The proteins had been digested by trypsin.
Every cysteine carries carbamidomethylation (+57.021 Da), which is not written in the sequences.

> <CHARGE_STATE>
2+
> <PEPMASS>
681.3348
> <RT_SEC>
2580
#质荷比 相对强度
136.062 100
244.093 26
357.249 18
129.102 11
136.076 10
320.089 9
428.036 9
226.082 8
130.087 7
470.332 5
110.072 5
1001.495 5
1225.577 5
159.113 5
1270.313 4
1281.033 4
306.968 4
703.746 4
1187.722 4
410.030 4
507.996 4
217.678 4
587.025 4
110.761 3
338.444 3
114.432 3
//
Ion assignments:
357.25 → y3
470.33 → y4
1001.50 → y9
129.10 → y1-H2O
130.09 → y1-NH3
244.09 → b3-H2O
320.09 → internal-GDM(ox)
Peptide call: SSSVGDM(ox)PDLPLK
Confidence: 90%
Modifications: oxidation on M7 | Share of listed intensity explained: 30% | Residues whose order the peaks leave open: S1-V4, G5-D9, P11-K13